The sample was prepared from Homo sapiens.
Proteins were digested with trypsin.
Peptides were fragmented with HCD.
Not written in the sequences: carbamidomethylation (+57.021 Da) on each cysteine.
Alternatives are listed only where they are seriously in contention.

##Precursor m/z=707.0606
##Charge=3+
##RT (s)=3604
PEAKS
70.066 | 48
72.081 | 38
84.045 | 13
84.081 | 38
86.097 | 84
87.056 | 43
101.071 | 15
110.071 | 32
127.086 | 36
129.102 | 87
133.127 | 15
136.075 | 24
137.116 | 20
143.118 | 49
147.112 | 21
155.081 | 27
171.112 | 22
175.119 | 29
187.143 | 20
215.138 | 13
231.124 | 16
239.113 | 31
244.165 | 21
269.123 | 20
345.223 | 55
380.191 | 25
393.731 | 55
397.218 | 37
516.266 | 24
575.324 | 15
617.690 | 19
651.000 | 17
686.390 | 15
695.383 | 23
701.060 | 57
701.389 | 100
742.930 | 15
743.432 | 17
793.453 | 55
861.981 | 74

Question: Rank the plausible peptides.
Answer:
  GPNKHTLTQIKDAVRDGLR	0.99

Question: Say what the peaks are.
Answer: y1 = 175.119 | y3 = 345.223 | y7++ = 393.731 | y12++ = 686.390 | y13++ = 742.930 | y14++ = 793.453 | y15++ = 861.981 | y16+++ = 617.690 | b2 = 155.081 | b3 = 269.123 | b4 = 397.218 | b4-NH3 = 380.191 | b5-H2O = 516.266 | a2 = 127.086 | precursor-H2O+++ = 701.060 | precursor-NH3+++ = 701.389 | AV-CO internal = 143.118 | AV internal = 171.112 | TL-CO internal = 187.143 | TL internal = 215.138 | HT internal = 239.113 | imm(P) = 70.066 | imm(V) = 72.081 | imm(Q-NH3) = 84.045 | imm(K-NH3) = 84.081 | imm(L/I) = 86.097 | imm(N) = 87.056 | imm(Q) = 101.071 | imm(H) = 110.071 | y13++ isotope = 743.432